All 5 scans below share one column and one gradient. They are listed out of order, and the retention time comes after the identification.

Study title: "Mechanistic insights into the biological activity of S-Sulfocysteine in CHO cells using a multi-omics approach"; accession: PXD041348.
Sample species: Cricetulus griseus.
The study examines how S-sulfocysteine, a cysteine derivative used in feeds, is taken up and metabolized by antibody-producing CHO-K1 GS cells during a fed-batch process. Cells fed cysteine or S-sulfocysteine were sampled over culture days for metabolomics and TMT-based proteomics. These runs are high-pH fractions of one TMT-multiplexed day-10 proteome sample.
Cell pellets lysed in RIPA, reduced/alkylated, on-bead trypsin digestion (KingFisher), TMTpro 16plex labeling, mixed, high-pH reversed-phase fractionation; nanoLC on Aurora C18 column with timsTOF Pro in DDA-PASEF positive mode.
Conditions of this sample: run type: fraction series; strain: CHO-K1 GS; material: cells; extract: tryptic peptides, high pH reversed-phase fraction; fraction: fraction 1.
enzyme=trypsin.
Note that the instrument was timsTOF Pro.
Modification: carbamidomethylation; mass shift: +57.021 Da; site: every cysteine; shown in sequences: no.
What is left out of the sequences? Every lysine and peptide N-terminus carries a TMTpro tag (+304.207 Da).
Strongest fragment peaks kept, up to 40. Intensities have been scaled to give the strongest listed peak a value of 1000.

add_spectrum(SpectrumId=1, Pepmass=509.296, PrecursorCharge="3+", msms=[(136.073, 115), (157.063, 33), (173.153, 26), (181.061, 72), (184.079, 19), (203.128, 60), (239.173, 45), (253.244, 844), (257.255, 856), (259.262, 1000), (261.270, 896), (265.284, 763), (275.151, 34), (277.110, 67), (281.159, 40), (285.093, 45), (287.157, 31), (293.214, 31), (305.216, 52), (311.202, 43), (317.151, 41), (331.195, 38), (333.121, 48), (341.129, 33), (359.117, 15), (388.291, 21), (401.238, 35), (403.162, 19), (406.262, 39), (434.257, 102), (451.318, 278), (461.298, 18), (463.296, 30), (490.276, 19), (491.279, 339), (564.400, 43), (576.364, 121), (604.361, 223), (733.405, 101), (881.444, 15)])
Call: EGLENDLK
Certainty: high
Assignments:
- 305.216: cleaved tag
- 406.262: a1
- 434.257: b1
- 451.318: y1
- 491.279: b2
- 564.400: y2
- 576.364: a3
- 604.361: b3
- 733.405: b4
RT (min): 88.1

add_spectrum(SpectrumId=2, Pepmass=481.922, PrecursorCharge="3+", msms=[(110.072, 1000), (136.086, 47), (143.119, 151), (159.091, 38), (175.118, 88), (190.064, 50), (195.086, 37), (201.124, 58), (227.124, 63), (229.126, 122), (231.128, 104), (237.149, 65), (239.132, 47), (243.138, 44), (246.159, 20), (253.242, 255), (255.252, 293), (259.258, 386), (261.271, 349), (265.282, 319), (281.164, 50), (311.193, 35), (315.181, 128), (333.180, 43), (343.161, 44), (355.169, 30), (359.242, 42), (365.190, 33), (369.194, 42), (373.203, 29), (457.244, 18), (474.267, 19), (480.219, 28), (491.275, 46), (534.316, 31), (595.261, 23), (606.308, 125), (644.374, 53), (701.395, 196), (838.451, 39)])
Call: ADDHGGLDLAR
Certainty: high
Assignments:
- 110.072: H immonium
- 175.118: y1
- 229.126: y2-NH3
- 246.159: y2
- 343.161: internal GGLD
- 359.242: y3
- 457.244: y4-NH3
- 474.267: y4
- 491.275: b2
- 606.308: b3
- 644.374: y6
- 701.395: y7
- 838.451: y8
RT (min): 60.3

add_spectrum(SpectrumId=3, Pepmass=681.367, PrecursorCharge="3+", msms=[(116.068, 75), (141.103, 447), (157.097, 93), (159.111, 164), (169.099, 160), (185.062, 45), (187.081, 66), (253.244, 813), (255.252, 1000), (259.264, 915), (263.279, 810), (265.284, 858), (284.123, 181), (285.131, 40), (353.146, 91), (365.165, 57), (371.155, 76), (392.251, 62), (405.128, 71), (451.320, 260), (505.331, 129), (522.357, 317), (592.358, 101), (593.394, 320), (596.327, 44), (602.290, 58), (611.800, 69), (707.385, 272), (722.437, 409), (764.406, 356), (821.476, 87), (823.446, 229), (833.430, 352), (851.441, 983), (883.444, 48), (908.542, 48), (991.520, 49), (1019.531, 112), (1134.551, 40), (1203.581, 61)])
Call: SLSDGSPADSVEAAK
Certainty: high
Assignments:
- 284.123: internal PAD
- 371.155: internal SPAD
- 392.251: b1
- 451.320: y1
- 505.331: b2
- 522.357: y2
- 592.358: b3
- 593.394: y3
- 596.327: y9 2+
- 707.385: b4
- 722.437: y4
- 764.406: b5
- 823.446: a6
- 833.430: b6-H2O
- 851.441: b6
- 908.542: y6
- 1019.531: b8
- 1134.551: b9
- 1203.581: b10-H2O
RT (min): 88.7

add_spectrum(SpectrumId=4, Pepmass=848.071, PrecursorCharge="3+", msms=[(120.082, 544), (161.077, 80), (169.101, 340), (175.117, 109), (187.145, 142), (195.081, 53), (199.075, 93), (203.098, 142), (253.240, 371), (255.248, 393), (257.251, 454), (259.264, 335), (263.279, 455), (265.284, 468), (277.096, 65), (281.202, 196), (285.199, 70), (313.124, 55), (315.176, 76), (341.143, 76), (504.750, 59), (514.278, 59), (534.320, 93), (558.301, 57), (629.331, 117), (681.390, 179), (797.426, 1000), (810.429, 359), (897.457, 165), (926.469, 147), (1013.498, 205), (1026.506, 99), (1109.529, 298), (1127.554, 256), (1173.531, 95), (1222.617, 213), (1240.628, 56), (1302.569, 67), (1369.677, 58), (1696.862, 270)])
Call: QTFESETLECSEPAAQTGPR
Certainty: high
Assignments:
- 120.082: F immonium
- 175.117: y1
- 315.176: y6 2+
- 534.320: b2
- 558.301: y5
- 629.331: y6
- 681.390: b3
- 797.426: y8
- 810.429: b4
- 897.457: b5
- 926.469: y9
- 1013.498: y10
- 1026.506: b6
- 1109.529: b7-H2O
- 1127.554: b7
- 1173.531: y11
- 1222.617: b8-H2O
- 1240.628: b8
- 1302.569: y12
- 1369.677: b9
RT (min): 88.7

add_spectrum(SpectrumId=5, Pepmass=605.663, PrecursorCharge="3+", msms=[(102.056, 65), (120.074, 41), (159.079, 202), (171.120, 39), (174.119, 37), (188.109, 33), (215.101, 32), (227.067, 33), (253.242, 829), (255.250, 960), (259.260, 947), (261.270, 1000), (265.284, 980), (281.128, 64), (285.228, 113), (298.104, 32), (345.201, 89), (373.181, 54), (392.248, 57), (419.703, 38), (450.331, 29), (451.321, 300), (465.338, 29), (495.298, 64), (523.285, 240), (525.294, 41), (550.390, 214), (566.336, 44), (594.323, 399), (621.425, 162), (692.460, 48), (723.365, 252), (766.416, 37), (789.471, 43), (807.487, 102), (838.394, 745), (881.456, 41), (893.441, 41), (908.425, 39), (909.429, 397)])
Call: SMAEDAVDAAVK
Certainty: high
Assignments:
- 102.056: E immonium
- 392.248: b1
- 451.321: y1
- 495.298: a2
- 523.285: b2
- 550.390: y2
- 566.336: a3
- 594.323: b3
- 621.425: y3
- 692.460: y4
- 723.365: b4
- 789.471: y5-H2O
- 807.487: y5
- 838.394: b5
- 909.429: b6
RT (min): 103.4